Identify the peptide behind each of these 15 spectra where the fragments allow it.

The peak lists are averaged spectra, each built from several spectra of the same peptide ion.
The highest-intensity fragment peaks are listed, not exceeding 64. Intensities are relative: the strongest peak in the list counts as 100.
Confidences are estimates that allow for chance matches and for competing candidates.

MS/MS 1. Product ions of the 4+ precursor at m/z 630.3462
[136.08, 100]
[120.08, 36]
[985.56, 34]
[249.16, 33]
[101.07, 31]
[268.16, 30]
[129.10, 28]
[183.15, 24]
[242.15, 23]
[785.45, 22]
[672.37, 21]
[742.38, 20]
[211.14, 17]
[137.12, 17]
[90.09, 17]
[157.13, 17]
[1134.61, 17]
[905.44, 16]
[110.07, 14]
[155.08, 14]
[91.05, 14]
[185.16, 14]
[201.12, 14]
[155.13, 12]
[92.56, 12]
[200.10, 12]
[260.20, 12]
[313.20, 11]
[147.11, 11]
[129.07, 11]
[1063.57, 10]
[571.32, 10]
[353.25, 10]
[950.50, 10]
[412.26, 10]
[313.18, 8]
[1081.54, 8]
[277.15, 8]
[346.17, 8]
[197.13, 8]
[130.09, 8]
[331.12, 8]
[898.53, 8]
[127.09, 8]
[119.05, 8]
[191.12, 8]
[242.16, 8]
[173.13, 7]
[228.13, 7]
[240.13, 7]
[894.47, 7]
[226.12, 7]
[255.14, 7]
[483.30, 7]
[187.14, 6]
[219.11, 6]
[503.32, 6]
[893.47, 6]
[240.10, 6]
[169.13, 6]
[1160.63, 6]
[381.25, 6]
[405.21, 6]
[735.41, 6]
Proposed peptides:
* GALALVER(+10)NEAPLGIVYGSDAVASK(+8): 0.99
PTMs: a heavy SILAC label on R8 and a heavy SILAC label on K25
Protein: Molybdate-binding protein ModA (modA, P37329)
Residues: 178-202
Stretches of unproven order: G1-A2, L5-E10, P12-V16, G18-D20
Labelled peaks:
- 155.13: y1
- 242.16: y2
- 313.20: y3
- 412.26: y4
- 483.30: y5
- 742.38: y8
- 905.44: y9
- 129.07: b2
- 242.15: b3
- 313.18: b4
- 1063.57: b10
- 1134.61: b11
- 137.12: y1-H2O
- 101.07: a2
- 268.16: int PLG
- 331.12: int GSDA
- 381.25: int PLGI
- 136.08: imm(Y)

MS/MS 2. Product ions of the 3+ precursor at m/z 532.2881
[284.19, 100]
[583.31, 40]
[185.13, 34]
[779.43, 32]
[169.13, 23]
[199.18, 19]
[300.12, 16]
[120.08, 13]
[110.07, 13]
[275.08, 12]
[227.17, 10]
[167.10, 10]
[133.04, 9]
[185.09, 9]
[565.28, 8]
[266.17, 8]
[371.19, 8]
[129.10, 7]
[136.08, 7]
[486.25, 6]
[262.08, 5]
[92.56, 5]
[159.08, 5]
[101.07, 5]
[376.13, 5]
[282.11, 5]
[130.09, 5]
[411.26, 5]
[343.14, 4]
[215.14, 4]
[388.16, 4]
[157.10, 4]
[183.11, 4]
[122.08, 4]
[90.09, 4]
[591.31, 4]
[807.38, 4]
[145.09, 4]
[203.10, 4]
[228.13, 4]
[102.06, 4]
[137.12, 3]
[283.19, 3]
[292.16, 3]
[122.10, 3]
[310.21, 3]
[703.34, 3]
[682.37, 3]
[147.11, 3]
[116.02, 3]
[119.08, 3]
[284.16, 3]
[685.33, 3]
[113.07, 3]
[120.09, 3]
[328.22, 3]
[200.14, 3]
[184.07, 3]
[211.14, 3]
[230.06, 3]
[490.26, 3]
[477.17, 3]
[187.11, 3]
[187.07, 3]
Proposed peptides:
* LLTTC(cam)NIPVPSDVR(+10): 0.99
PTMs: carbamidomethylation on C5 and a heavy SILAC label on R14
Protein: Phosphoglycerate kinase (pgk, P0A799)
Residues: 245-258
Stretches of unproven order: T4-N6, S11-D12
Labelled peaks:
- 185.13: y1
- 284.19: y2
- 486.25: y4
- 583.31: y5
- 292.16: y5++
- 682.37: y6
- 779.43: y7
- 227.17: b2
- 328.22: b3
- 703.34: b6
- 310.21: b3-H2O
- 411.26: b4-H2O
- 685.33: b6-H2O
- 199.18: a2
- 157.10: int PS-CO
- 185.09: int PS
- 200.14: int NI-CO
- 203.10: int TT
- 211.14: int IP
- 215.14: int LT
- 228.13: int NI
- 262.08: int TC(cam)
- 275.08: int C(cam)N
- 282.11: int PSD-H2O
- 284.16: int VPS
- 300.12: int PSD
- 376.13: int TC(cam)N
- 388.16: int C(cam)NI
- 477.17: int TTC(cam)N
- 133.04: imm(C(cam))

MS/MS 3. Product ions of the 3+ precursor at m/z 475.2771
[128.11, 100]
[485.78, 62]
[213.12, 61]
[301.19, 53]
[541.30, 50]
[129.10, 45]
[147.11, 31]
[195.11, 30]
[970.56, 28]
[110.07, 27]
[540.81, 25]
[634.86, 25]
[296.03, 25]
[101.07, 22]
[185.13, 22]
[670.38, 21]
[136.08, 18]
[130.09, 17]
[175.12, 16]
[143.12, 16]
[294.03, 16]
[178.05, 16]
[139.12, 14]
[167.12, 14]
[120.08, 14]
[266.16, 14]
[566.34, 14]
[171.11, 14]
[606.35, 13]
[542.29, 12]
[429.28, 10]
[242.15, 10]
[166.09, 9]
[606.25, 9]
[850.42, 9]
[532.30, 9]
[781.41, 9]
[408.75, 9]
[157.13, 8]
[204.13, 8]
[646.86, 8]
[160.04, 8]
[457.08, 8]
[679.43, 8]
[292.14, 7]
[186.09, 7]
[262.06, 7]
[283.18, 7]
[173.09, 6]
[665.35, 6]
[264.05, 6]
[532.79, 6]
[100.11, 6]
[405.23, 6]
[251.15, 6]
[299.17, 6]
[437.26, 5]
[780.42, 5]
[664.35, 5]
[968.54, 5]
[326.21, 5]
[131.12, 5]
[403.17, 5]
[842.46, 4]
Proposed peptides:
* (ac)-IGIQPGHIHKPGK: 0.99
PTMs: acetylation on the N-terminus
Protein: Succinate--CoA ligase [ADP-forming] subunit alpha (sucD, P0AGE9)
Residues: 135-147
Stretches of unproven order: none
Labelled peaks:
- 147.11: y1
- 204.13: y2
- 301.19: y3
- 429.28: y4
- 566.34: y5
- 679.43: y6
- 408.75: y7++
- 437.26: y8++
- 970.56: y9
- 485.78: y9++
- 606.35: y11++
- 634.86: y12++
- 213.12: b2
- 326.21: b3
- 129.10: y1-H2O
- 130.09: y1-NH3
- 283.18: y3-H2O
- 541.30: y10-NH3++
- 195.11: b2-H2O
- 128.11: a1
- 185.13: a2
- 143.12: int GI-CO
- 171.11: int GI
- 242.15: int IQ
- 251.15: int HI
- 266.16: int HK
- 292.14: int PGH
- 299.17: int GIQ
- 405.23: int PGHI
- 542.29: int PGHIH
- 670.38: int PGHIHK
- 101.07: imm(Q)
- 110.07: imm(H)

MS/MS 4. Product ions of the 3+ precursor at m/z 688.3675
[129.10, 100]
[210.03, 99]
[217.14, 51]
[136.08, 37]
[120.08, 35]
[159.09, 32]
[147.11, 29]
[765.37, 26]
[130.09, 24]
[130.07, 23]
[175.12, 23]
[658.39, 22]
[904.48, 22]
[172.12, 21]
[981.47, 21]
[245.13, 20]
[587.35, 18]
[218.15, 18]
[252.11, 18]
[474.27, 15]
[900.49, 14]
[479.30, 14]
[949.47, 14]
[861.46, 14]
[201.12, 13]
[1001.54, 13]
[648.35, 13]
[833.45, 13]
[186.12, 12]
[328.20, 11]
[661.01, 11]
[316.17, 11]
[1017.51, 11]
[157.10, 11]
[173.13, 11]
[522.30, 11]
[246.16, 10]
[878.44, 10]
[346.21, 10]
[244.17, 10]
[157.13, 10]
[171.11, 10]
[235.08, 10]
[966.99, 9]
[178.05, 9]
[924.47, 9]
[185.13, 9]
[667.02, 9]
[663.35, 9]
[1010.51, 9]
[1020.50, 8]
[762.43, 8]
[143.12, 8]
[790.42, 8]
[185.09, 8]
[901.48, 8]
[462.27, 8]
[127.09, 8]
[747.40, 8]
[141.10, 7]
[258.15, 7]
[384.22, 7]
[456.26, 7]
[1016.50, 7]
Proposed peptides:
* KGY(no2)INSLGALTGGQALQQAK: 0.99
PTMs: nitration on Y3
Protein: Isocitrate lyase (aceA, P0A9G6)
Residues: 63-82
Stretches of unproven order: K1-G2, Y3-G8, G12-Q14
Labelled peaks:
- 147.11: y1
- 218.15: y2
- 346.21: y3
- 474.27: y4
- 587.35: y5
- 658.39: y6
- 900.49: y9
- 1001.54: y10
- 186.12: b2
- 878.44: b8
- 949.47: b9
- 129.10: y1-H2O
- 130.09: y1-NH3
- 201.12: y2-NH3
- 328.20: y3-H2O
- 456.26: y4-H2O
- 258.15: int SLG
- 136.08: imm(Y)

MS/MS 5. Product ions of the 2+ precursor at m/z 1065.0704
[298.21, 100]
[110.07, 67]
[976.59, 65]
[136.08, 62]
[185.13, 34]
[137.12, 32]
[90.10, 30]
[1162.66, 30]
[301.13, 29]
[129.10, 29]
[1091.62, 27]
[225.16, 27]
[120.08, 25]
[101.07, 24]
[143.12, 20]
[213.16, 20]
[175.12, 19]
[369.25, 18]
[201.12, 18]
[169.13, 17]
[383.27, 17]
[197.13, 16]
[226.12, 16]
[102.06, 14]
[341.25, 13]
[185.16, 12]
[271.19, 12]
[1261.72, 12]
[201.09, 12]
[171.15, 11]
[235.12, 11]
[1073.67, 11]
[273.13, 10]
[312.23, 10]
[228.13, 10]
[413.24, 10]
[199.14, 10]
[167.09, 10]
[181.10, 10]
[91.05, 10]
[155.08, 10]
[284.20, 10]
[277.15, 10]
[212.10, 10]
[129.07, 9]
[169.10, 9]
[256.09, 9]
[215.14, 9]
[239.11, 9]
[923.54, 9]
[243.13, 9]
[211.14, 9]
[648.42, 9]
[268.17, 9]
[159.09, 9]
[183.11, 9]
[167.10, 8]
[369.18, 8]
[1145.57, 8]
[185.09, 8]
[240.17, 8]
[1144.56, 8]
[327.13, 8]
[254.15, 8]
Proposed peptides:
* VAVVLGESEVAN(deam)GTAVVK(deam)DLR(cit): 0.60
* anything else: 0.40
Labelled peaks:
- 369.25: b4
- 143.12: a2
- 341.25: a4
- 102.06: imm(E)

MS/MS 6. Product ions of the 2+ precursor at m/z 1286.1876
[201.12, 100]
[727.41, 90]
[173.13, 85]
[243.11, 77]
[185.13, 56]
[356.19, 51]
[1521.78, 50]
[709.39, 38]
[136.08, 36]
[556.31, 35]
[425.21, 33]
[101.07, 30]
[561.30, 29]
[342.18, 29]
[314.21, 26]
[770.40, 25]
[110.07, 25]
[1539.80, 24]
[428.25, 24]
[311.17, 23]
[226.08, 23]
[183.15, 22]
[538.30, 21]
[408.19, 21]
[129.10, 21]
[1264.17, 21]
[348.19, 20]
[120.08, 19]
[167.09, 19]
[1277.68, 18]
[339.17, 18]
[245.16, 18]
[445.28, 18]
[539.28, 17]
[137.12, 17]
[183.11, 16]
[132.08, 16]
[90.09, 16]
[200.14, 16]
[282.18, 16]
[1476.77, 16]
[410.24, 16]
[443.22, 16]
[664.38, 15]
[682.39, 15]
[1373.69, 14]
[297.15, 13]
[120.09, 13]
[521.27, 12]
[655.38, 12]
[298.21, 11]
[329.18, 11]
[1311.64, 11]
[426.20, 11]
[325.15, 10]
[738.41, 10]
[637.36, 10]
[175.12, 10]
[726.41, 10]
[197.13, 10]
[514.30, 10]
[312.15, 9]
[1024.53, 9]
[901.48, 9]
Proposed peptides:
* TVINQVTYLPIASEVTDVNR(+10)YR(+10): 0.90
PTMs: a heavy SILAC label on R20 and a heavy SILAC label on R22
Protein: Periplasmic oligopeptide-binding protein OppA (oppA, P23843)
Residues: 242-263
Stretches of unproven order: T1-V2, T7-L9, P10-D17, V18-N19
Labelled peaks:
- 185.13: y1
- 348.19: y2
- 514.30: y3
- 727.41: y5
- 1539.80: y13
- 770.40: y13++
- 201.12: b2
- 314.21: b3
- 428.25: b4
- 556.31: b5
- 655.38: b6
- 1311.64: y11-H2O
- 1521.78: y13-H2O
- 183.11: b2-H2O
- 410.24: b4-H2O
- 538.30: b5-H2O
- 539.28: b5-NH3
- 637.36: b6-H2O
- 738.41: b7-H2O
- 901.48: b8-H2O
- 173.13: a2
- 1277.68: parent-NH3++
- 243.11: int NQ
- 282.18: int PIA
- 311.17: int QVT-H2O
- 329.18: int QVT
- 342.18: int NQV
- 356.19: int INQ
- 443.22: int NQVT
- 101.07: imm(Q)
- 136.08: imm(Y)

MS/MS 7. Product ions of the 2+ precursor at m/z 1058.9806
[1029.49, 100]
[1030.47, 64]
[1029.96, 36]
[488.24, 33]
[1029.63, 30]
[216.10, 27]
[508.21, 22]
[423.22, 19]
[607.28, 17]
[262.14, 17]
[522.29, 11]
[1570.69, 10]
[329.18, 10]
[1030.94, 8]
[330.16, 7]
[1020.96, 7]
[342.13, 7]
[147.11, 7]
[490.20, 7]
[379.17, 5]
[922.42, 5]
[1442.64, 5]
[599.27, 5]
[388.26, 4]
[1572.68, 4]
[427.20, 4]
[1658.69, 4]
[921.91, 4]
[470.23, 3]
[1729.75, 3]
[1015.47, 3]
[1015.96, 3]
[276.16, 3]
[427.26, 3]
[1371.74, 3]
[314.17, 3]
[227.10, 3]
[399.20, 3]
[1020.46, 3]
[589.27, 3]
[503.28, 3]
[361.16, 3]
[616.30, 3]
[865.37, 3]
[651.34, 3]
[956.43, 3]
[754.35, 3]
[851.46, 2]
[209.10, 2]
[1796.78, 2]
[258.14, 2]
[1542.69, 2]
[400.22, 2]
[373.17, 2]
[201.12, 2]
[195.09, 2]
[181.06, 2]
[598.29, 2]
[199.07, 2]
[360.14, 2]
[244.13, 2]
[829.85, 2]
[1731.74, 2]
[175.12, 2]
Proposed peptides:
* SQLAC(cam)GNLAHGFAACQPEDK: 0.90
PTMs: carbamidomethylation on C5
Protein: Phosphogluconate dehydratase (edd, P0ADF6)
Residues: 38-57
Stretches of unproven order: C5-C15, P17-E18
Labelled peaks:
- 147.11: y1
- 262.14: y2
- 488.24: y4
- 616.30: y5
- 1015.47: y19++
- 216.10: b2
- 329.18: b3
- 400.22: b4
- 244.13: y2-H2O
- 373.17: y3-H2O
- 470.23: y4-H2O
- 598.29: y5-H2O
- 199.07: b2-NH3
- 342.13: int PED
- 1015.96: y19++ M+1

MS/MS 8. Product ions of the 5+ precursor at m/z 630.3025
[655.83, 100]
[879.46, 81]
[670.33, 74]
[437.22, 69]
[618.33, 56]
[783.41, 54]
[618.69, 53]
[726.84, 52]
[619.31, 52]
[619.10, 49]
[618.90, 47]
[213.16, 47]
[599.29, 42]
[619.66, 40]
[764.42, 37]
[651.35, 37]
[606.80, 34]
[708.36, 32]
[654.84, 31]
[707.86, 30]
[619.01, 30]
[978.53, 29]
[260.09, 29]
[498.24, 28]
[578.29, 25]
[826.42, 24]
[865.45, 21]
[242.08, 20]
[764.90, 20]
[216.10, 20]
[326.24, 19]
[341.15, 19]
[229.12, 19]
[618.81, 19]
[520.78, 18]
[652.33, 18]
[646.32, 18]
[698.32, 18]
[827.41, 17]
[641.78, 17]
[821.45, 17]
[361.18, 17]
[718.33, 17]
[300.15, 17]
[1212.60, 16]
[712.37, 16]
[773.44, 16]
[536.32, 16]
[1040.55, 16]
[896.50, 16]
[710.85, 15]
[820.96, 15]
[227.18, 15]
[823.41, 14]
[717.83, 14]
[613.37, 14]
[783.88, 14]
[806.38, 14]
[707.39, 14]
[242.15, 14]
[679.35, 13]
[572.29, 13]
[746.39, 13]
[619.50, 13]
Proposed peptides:
* FTANSMNC(cam)LTEALGLSQPGN(deam)GSLLATHADR: 0.75
* FTAN(deam)SMNC(cam)LTEALGLSQPGNGSLLATHADR: 0.05
* FTANSMN(deam)C(cam)LTEALGLSQPGNGSLLATHADR: 0.05
* anything else: 0.15
The peaks do not settle the modification site.
Protein: Dihydroxy-acid dehydratase (ilvD, P05791)
Residues: 199-228
Labelled peaks for the leading candidate:
- 361.18: y3
- 498.24: y4
- 599.29: y5
- 300.15: y5++
- 670.33: y6
- 783.41: y7
- 896.50: y8
- 1040.55: y10
- 520.78: y10++
- 578.29: y11++
- 1212.60: y12
- 606.80: y12++
- 437.22: y13+++
- 646.32: y13-H2O++
- 710.85: y14-NH3++
- 242.08: int N(deam)GS-H2O
- 242.15: int ALG
- 260.09: int N(deam)GS

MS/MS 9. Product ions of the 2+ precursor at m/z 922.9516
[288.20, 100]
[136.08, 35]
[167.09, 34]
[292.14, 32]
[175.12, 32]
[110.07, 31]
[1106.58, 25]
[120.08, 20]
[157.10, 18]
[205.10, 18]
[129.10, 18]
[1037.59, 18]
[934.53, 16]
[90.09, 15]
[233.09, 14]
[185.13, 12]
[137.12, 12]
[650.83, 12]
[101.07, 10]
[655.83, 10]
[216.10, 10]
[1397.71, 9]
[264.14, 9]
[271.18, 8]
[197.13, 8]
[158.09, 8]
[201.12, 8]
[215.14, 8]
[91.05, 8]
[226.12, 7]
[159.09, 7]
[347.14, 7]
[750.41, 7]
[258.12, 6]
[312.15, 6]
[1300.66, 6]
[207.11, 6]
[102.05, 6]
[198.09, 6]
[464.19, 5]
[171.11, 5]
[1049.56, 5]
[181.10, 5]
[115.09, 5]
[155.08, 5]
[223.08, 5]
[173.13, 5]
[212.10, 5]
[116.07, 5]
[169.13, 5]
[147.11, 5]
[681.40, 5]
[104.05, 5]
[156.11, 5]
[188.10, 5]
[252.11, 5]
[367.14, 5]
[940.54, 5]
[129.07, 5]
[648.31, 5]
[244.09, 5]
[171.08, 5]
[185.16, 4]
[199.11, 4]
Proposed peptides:
* TMNTPH(cam)GDAITVFDLR: 0.98
PTMs: carbamidomethylation on H6
Protein: S-ribosylhomocysteine lyase (luxS, P45578)
Residues: 24-39
Stretches of unproven order: T1-M2, A9-I10, T11-V12, F13-D14
Labelled peaks:
- 175.12: y1
- 288.20: y2
- 750.41: y6
- 934.53: y8
- 1049.56: y9
- 1106.58: y10
- 1300.66: y11
- 650.83: y11++
- 1397.71: y12
- 233.09: b2
- 347.14: b3
- 648.31: b12++
- 158.09: y1-NH3
- 271.18: y2-NH3
- 205.10: a2
- 171.11: int TP-CO
- 173.13: int TV-CO
- 181.10: int TP-H2O
- 185.13: int AI
- 188.10: int NT-CO
- 197.13: int IT-H2O
- 198.09: int NT-H2O
- 199.11: int TP
- 201.12: int TV
- 215.14: int IT
- 216.10: int NT
- 244.09: int GDA
- 252.11: int H(cam)G
- 264.14: int PH(cam)-CO
- 292.14: int PH(cam)
- 367.14: int H(cam)GD
- 464.19: int PH(cam)GD
- 104.05: imm(M)
- 110.07: imm(H)
- 120.08: imm(F)

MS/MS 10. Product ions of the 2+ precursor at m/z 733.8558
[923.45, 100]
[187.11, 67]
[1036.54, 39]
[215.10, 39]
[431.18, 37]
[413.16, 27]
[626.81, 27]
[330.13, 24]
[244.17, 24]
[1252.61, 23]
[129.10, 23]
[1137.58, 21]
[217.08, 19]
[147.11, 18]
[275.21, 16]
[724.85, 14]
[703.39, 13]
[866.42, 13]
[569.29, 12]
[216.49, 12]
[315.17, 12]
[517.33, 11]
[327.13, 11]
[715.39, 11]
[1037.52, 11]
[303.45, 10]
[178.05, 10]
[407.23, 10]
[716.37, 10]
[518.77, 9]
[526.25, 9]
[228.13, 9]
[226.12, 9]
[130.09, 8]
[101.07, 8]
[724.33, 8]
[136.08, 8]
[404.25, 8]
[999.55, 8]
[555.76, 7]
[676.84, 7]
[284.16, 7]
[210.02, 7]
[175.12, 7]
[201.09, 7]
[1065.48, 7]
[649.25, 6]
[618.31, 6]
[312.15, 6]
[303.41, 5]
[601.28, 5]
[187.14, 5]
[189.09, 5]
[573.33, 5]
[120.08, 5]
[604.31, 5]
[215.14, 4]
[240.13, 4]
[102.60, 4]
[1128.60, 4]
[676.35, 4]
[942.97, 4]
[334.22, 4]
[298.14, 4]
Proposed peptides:
* DVDTLGM(diox)ADIEKK: 0.99
PTMs: dioxidation on M7
Protein: Dihydrolipoyllysine-residue succinyltransferase component of 2-oxoglutarate dehydrogenase complex (sucB, P0AFG6)
Residues: 286-298
Stretches of unproven order: A8-D9
Labelled peaks:
- 147.11: y1
- 275.21: y2
- 404.25: y3
- 517.33: y4
- 703.39: y6
- 866.42: y7
- 923.45: y8
- 1036.54: y9
- 518.77: y9++
- 1137.58: y10
- 569.29: y10++
- 1252.61: y11
- 626.81: y11++
- 676.35: y12++
- 215.10: b2
- 330.13: b3
- 431.18: b4
- 601.28: b6
- 129.10: y1-H2O
- 130.09: y1-NH3
- 413.16: b4-H2O
- 526.25: b5-H2O
- 187.11: a2
- 724.85: parent-H2O++
- 187.14: int TL-CO
- 189.09: int DT-CO
- 215.14: int TL
- 217.08: int DT
- 1037.52: y9 M+1

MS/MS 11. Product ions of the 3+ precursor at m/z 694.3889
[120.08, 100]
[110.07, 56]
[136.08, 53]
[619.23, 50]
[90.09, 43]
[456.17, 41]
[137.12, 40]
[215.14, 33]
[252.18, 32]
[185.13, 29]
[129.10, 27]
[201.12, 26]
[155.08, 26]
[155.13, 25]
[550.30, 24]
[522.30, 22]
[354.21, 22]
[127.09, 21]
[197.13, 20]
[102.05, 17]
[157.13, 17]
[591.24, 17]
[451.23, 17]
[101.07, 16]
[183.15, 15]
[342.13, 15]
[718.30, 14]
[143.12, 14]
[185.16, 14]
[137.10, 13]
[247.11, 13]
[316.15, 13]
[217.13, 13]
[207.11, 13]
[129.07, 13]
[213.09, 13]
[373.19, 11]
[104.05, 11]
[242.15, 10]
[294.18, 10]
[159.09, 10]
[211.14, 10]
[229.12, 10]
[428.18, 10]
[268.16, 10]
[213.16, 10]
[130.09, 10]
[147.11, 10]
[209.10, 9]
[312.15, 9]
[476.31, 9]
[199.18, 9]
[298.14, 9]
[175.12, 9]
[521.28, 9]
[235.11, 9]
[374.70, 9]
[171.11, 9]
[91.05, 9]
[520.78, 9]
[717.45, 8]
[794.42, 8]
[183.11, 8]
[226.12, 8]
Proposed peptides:
* ALDKLFLEESFAAGLHALK(+8): 0.60
* anything else: 0.40
Labelled peaks:
- 155.13: y1
- 476.31: y4
- 717.45: y7
- 185.13: b2
- 137.12: y1-H2O
- 521.28: b9-H2O++
- 794.42: b15-H2O++
- 157.13: a2
- 242.15: int AGL
- 102.05: imm(E)
- 110.07: imm(H)
- 120.08: imm(F)

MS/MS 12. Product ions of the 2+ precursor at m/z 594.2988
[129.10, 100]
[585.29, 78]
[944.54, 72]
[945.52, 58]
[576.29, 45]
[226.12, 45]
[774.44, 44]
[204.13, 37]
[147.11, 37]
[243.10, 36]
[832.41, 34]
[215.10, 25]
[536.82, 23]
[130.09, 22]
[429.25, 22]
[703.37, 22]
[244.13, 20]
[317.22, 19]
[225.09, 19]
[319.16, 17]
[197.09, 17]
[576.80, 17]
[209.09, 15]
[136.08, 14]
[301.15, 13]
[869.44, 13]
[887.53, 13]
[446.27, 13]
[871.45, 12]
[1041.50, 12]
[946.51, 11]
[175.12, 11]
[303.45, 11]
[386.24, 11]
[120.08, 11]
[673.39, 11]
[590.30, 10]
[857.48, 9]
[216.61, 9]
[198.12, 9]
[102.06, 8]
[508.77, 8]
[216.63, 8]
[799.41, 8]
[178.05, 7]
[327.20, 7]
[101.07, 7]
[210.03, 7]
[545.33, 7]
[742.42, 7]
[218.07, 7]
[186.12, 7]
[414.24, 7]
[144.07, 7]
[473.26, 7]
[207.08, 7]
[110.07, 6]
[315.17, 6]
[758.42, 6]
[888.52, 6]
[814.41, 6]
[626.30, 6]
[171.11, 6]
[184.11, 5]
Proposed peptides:
* (ac)-EALELRDGDK: 0.99
PTMs: acetylation on the N-terminus
Protein: Enolase (eno, P0A6P9)
Residues: 47-56
Stretches of unproven order: R6-D7, G8-D9
Labelled peaks:
- 147.11: y1
- 319.16: y3
- 590.30: y5
- 703.37: y6
- 832.41: y7
- 945.52: y8
- 473.26: y8++
- 508.77: y9++
- 243.10: b2
- 869.44: b7
- 1041.50: b9
- 129.10: y1-H2O
- 130.09: y1-NH3
- 244.13: y2-H2O
- 301.15: y3-H2O
- 814.41: y7-H2O
- 225.09: b2-H2O
- 144.07: a1
- 215.10: a2
- 585.29: parent-H2O++
- 102.06: imm(E)
- 946.51: y8 M+1

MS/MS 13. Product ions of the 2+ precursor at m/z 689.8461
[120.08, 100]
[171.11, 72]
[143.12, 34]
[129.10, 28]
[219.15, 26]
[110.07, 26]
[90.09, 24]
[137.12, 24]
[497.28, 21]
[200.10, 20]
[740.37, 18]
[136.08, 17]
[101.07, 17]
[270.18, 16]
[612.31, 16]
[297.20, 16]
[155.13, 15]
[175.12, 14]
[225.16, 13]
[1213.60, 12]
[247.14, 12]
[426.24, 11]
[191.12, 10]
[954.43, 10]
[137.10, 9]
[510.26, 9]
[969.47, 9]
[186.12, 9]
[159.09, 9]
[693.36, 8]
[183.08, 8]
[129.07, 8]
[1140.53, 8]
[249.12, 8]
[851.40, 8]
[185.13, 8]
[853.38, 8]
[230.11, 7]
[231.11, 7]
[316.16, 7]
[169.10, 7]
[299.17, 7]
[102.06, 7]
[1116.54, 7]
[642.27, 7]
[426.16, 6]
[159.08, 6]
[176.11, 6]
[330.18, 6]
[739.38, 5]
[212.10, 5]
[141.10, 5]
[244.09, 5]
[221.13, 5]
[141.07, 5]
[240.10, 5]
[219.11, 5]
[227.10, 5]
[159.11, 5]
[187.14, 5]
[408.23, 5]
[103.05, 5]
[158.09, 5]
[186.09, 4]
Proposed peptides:
* VAVFTQGAN(deam)AEAAK(deam): 0.30
* VAVFTQ(deam)GANAEAAK(deam): 0.30
* anything else: 0.40
The peaks do not settle the modification site.
Labelled peaks for the leading candidate:
- 171.11: b2
- 270.18: b3
- 1213.60: b13-H2O
- 143.12: a2
- 244.09: int GAN(deam)
- 101.07: imm(Q)
- 102.06: imm(E)
- 120.08: imm(F)

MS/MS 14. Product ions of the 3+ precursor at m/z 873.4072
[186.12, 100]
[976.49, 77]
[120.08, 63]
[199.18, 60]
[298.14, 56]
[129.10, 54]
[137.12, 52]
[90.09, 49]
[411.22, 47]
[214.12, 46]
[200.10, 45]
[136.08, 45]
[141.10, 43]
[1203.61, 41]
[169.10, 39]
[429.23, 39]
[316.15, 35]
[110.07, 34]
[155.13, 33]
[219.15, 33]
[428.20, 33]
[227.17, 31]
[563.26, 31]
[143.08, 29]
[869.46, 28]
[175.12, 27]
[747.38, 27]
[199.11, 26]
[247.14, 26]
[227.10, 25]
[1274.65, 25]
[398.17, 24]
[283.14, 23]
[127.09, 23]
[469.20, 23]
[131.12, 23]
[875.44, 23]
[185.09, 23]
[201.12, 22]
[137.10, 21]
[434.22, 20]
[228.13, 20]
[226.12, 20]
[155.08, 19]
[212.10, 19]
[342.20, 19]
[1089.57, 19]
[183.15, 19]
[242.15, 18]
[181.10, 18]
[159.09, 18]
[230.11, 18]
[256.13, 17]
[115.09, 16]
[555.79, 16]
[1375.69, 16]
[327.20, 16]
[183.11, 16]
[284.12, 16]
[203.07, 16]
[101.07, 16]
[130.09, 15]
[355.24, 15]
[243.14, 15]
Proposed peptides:
* NVLC(cam)TSNPYESQLHAEAYEWAK(+8): 0.60
* anything else: 0.40
Labelled peaks:
- 155.13: y1
- 214.12: b2
- 327.20: b3
- 137.12: y1-H2O
- 186.12: a2
- 101.07: imm(Q)
- 110.07: imm(H)
- 136.08: imm(Y)
- 159.09: imm(W)

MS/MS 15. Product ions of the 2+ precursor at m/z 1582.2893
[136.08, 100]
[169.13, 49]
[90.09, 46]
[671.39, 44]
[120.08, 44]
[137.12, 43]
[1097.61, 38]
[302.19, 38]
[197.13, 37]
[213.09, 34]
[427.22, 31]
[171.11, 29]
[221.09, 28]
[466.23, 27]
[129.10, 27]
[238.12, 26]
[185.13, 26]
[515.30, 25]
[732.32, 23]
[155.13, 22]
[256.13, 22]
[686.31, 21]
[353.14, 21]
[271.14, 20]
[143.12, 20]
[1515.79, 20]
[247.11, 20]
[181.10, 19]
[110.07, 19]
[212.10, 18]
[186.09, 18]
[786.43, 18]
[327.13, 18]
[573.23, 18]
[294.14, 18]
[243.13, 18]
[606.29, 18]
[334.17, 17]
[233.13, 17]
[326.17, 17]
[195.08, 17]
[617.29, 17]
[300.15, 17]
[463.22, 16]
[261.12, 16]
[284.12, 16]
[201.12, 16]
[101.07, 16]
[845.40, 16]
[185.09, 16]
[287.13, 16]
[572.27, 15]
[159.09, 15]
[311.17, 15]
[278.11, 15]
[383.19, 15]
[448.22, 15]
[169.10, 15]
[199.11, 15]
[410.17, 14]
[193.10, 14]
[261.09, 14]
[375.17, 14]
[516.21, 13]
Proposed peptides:
* YGLETANPVGPDGTYLPGTYPTLDGVNVFK(+8): 0.90
PTMs: a heavy SILAC label on K30
Protein: Isoleucine--tRNA ligase (ileS, P00956)
Residues: 349-378
Stretches of unproven order: Y1-G2, T5-L16, P17-Y20, P21-L23, G25-V26, N27-V28
Labelled peaks:
- 155.13: y1
- 302.19: y2
- 515.30: y4
- 671.39: y6
- 786.43: y7
- 1097.61: y10
- 1515.79: y14
- 221.09: b2
- 334.17: b3
- 463.22: b4
- 137.12: y1-H2O
- 617.29: b6-H2O
- 732.32: b7-NH3
- 193.10: a2
- 238.12: int PGT-H2O
- 256.13: int PGT
- 271.14: int GVN
- 287.13: int TAN
- 300.15: int GLE
- 311.17: int NPV
- 327.13: int GPDG
- 427.22: int PTLD
- 466.23: int PVGPD
- 120.08: imm(F)
- 136.08: imm(Y)

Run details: Derived from Escherichia coli. Which fragmentation method? HCD.